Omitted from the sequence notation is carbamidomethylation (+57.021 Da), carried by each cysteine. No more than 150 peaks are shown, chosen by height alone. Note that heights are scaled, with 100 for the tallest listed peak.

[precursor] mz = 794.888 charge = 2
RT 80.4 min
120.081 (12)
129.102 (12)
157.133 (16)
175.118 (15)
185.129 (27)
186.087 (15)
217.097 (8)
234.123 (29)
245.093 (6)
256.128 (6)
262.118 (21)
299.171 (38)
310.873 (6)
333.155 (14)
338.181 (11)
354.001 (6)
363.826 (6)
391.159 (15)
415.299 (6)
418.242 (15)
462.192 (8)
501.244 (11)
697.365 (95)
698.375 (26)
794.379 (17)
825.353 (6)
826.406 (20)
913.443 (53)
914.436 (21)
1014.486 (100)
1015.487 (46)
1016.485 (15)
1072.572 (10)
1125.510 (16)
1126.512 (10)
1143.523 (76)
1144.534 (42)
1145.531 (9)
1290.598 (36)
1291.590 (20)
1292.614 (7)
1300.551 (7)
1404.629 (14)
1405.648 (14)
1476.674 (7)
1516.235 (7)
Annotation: 175.118 (y(1)) | 338.181 (y(2)) | 501.244 (y(3)) | 697.365 (y(5)) | 826.406 (y(6)) | 913.443 (y(7)) | 1014.486 (y(8)) | 1143.523 (y(9)) | 1290.598 (y(10)) | 1404.629 (y(11)) | 185.129 (b(2)) | 299.171 (b(3)) | 1125.510 (y(9)-18) | 157.133 (a(2)) | 186.087 (AN internal) | 234.123 (NF-28 internal) | 262.118 (NF internal) | 333.155 (ANF internal) | 391.159 (NFE internal) | 120.081 (F immonium) | 1015.487 (y(8) iso1) | 1016.485 (y(8) iso2) | 1126.512 (y(9)-18 iso1) | 1144.534 (y(9) iso1) | 1145.531 (y(9) iso2) | 1291.590 (y(10) iso1)
First choice: IANFETSEPVYYR
Assignment confidence: 99%
PTMs: none | Matched intensity: 79% | Backbone bonds with an ion: 10 of 12 | From protein: Probable manganese-dependent inorganic pyrophosphatase (ppaC, A0ABM5M2X3) | Location: 100-112 | Residues whose order the peaks leave open: I1-A2, P9-V10

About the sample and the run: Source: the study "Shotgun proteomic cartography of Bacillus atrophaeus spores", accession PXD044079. The biological source of the sample is Bacillus atrophaeus ATCC 9372. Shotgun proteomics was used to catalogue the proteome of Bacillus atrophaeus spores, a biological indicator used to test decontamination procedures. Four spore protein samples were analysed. Sample conditions: strain: ATCC 9372; material: spores; extract: SDS-PAGE single band, trypsin digest. Proteolytic enzyme: trypsin. Acquisition instrument: Q Exactive HF.